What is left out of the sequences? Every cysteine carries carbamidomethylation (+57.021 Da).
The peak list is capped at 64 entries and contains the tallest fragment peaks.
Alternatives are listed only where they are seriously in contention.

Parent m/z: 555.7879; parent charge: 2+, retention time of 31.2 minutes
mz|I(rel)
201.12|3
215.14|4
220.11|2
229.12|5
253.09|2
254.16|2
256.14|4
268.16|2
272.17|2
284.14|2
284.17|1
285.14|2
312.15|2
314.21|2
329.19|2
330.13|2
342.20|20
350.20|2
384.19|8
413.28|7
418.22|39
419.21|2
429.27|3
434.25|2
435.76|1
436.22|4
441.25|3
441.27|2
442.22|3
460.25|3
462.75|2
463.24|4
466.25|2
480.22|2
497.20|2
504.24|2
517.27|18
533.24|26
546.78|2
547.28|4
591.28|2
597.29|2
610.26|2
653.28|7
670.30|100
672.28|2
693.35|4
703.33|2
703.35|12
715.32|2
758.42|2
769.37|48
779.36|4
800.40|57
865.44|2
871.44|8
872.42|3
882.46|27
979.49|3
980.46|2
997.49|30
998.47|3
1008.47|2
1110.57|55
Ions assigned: 418.22 y3 +GWR, 533.24 y4 +D, 670.30 y5 +H, 769.37 y6 +V, 882.46 y7 +I, 997.49 y8 +D, 229.12 b2 +LD, 342.20 b3 +I, 441.27 b4 +V, 693.35 b6 +HD, 653.28 y5-NH3, 865.44 y7-NH3, 979.49 y8-H2O, 980.46 y8-NH3, 201.12 a2, 314.21 a3, 413.28 a4, 546.78 p-H2O^2, 547.28 p-NH3^2, 1110.57 p
Candidates, best first:
1. LDIVHDGWR | almost certain, 99%
Modifications: none
Precursor error: -0.5 ppm
Share of listed intensity explained: 67%
Cleavages seen: 6 of 8
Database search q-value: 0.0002
Species: Caulobacter vibrioides
Measured neutral mass: 1109.561 Da
Stretches of unproven order: G7-R9

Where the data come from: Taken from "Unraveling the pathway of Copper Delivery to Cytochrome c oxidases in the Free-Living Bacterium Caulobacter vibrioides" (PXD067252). Species of origin: Caulobacter vibrioides NA1000. Recorded for this sample: strain: NA1000; material: whole cells. Enzymatic digestion was performed using trypsin. MS used: timsTOF Pro.